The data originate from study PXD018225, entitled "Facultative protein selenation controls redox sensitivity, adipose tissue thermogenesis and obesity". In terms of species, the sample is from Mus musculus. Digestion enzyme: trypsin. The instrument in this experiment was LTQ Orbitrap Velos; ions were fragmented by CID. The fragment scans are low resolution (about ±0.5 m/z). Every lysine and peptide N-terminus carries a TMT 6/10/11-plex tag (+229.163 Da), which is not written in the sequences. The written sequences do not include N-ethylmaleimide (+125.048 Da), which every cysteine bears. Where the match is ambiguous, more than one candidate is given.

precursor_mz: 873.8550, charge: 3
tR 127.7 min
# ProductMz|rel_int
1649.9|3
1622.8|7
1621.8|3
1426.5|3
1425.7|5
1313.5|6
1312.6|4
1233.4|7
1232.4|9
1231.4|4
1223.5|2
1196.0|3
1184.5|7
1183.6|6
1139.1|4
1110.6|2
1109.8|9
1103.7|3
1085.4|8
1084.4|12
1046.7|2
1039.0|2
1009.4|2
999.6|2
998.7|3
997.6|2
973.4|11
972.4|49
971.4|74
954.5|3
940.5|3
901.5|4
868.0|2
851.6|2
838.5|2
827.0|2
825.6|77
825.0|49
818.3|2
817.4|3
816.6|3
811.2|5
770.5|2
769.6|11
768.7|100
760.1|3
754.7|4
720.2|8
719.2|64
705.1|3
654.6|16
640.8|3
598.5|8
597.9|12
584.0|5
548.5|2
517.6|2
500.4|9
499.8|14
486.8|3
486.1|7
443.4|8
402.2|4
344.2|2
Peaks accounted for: 402.2 [y3]; 817.4 [y7]; 971.4 [y9]; 1084.4 [y10]; 1183.6 [y11]; 1312.6 [y12]; 1425.7 [y13]; 1621.8 [y15]; 1046.7 [y17++]; 344.2 [b1]; 443.4 [b4++]; 998.7 [b5]; 499.8 [b5++]; 548.5 [b6++]; 597.9 [b7++]; 654.6 [b8++]; 719.2 [b9++]; 768.7 [b10++]; 825.0 [b11++]; 1109.8 [b17++]; 972.4 [y9 M+1]; 999.6 [b5 M+1]; 1085.4 [y10 M+1]; 1426.5 [y13 M+1]
Match: NALKLPVLEVLPGGGWDNLR (confidence 99%)
Modifications: only the fixed ones
Formula: C115[13C]8H201N29[15N]2O31
Precursor mass error: +4.5 ppm
Bonds covered: 12 of 19
Organism: Mus musculus
Measured neutral mass: 2618.543 Da